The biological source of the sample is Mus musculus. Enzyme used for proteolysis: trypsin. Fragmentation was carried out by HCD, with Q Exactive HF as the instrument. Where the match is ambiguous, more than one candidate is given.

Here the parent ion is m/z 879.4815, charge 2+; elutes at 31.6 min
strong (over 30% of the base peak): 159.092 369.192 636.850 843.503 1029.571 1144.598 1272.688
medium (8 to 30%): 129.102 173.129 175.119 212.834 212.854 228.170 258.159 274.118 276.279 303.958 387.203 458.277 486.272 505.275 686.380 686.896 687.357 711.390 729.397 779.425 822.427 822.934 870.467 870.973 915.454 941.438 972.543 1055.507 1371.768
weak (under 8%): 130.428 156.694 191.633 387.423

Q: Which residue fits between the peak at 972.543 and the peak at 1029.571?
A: Subtraction gives 57.028, which matches the residue mass of glycine (G) (57.021).

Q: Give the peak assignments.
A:
* 175.119 = y1
* 505.275 = y4
* 843.503 = y7
* 972.543 = y8
* 1029.571 = y9
* 1144.598 = y10
* 1272.688 = y11
* 636.850 = y11 2+
* 1371.768 = y12
* 686.380 = y12 2+
* 779.425 = y13 2+
* 822.934 = y14 2+
* 387.203 = b3
* 486.272 = b4
* 729.397 = b6
* 915.454 = b8
* 258.159 = y2-H2O
* 369.192 = b3-H2O
* 711.390 = b6-H2O
* 173.129 = a2
* 458.277 = a4
* 870.467 = precursor-H2O 2+
* 870.973 = precursor-NH3 2+
* 228.170 = VK internal
* 274.118 = SW internal
* 159.092 = imm W

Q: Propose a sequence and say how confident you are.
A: ISWVKDGEPLKQTTR
ID confidence: confident, 99%

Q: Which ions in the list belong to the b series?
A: b3, b4, b6 and b8.